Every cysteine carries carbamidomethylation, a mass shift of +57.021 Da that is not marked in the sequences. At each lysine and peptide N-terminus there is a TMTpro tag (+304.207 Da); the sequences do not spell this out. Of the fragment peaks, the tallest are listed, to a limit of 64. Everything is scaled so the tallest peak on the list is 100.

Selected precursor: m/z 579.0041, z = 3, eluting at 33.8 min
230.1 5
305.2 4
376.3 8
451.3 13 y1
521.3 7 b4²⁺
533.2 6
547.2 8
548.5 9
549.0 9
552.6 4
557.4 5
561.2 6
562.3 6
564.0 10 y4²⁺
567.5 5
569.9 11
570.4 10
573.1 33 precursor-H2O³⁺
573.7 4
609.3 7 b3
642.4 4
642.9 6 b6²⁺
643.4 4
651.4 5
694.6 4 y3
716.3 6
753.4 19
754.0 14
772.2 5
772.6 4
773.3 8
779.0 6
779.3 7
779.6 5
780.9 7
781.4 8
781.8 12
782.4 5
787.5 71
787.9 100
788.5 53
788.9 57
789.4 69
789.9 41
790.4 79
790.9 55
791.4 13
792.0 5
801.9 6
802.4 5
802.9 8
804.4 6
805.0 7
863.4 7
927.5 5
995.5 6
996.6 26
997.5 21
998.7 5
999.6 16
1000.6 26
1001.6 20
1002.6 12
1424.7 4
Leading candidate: SGCKNEK
Reliability: probable
Not ruled out: nothing close
Modifications: only the fixed ones
Formula: C55[13C]21H130N14[15N]6O22S
Calculated mass: 1733.9916 Da
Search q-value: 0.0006
Organism: Homo sapiens
Order taken from the database: S1-C3, N5-E6

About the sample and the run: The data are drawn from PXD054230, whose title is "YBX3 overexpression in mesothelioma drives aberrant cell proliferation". This sample is of Homo sapiens origin. Sample details: material: cultured cells; mixed conditions: mesothelioma patient-derived cell lines 7T, 8T, 13T and healthy primary control cells. Proteolytic enzyme: trypsin. Instrument: Orbitrap Fusion Lumos (fragmentation by CID). Fragments were measured at unit resolution, so match them within 0.5 m/z.